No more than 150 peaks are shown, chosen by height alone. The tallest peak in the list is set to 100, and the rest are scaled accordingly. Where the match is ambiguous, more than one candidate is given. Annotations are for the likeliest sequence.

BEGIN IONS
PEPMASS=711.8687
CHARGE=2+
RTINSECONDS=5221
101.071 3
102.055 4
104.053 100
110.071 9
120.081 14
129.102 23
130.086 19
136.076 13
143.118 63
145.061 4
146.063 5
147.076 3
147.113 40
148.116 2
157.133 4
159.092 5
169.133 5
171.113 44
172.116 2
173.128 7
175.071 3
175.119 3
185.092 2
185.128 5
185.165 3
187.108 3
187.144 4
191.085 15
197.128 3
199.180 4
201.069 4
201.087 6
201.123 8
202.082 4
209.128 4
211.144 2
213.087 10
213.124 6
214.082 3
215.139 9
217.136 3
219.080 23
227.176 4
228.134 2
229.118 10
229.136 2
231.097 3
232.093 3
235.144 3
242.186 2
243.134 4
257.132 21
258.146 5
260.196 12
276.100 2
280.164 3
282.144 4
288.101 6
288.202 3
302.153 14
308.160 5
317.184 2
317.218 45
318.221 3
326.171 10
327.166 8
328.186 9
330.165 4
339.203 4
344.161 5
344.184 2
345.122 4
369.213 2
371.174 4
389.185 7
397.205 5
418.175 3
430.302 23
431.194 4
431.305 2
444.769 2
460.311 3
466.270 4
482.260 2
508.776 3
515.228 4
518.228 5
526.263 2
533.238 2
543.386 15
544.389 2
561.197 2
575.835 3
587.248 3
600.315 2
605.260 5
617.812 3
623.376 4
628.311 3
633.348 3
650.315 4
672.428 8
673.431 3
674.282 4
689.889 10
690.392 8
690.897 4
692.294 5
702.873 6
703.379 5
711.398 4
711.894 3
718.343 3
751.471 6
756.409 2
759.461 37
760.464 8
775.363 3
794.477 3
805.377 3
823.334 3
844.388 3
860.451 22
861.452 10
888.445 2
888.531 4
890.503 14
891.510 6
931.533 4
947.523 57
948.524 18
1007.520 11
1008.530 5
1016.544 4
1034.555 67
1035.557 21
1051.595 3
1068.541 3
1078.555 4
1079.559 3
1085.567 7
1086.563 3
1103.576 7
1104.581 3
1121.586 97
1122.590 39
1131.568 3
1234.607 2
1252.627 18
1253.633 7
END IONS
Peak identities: 147.113 -> y1, 260.196 -> y2, 317.218 -> y3, 430.302 -> y4, 543.386 -> y5, 672.428 -> y6, 759.461 -> y7, 890.503 -> y8, 947.523 -> y9, 1034.555 -> y10, 1121.586 -> y11, 1252.627 -> y12, 171.113 -> b2, 302.153 -> b3, 389.185 -> b4, 533.238 -> b6, 129.102 -> y1-H2O, 130.086 -> y1-NH3, 242.186 -> y2-H2O, 1016.544 -> y10-H2O, 508.776 -> y10-H2O 2+, 1103.576 -> y11-H2O, 1234.607 -> y12-H2O, 617.812 -> y12-H2O 2+, 371.174 -> b4-H2O, 515.228 -> b6-H2O, 143.118 -> a2, 145.061 -> int. SG, 147.076 -> int. SS-CO, 175.071 -> int. SS, 191.085 -> int. MS-CO, 199.180 -> int. LI-CO, 201.069 -> int. MS-H2O, 214.082 -> int. SSG-H2O, 215.139 -> int. Q(+0.98)L-CO, 219.080 -> int. MS, 227.176 -> int. LI, 232.093 -> int. SSG, 243.134 -> int. Q(+0.98)L, 276.100 -> int. SGM, 330.165 -> int. SQ(+0.98)L, 104.053 -> M immonium, 148.116 -> y1 M+1, 172.116 -> b2 M+1, 318.221 -> y3 M+1, 431.305 -> y4 M+1, 544.389 -> y5 M+1, 673.431 -> y6 M+1, 760.464 -> y7 M+1, 891.510 -> y8 M+1, 948.524 -> y9 M+1, 1035.557 -> y10 M+1, 1104.581 -> y11-H2O M+1, 1122.590 -> y11 M+1, 1253.633 -> y12 M+1
Best match: GLMSSGMSQ(+0.98)LIGLK - almost certain, 99%
Calculated monoisotopic mass: 1421.7258 Da
Matched intensity: 67%
Observed mass: 1421.723 Da
Order not fixed by the main ion series: G1-L2

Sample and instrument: Derived from Homo sapiens. Conditions of this sample: material: saliva; clinical group: healthy; fraction: 5. Proteolysis: trypsin. Note that fragmentation was by HCD.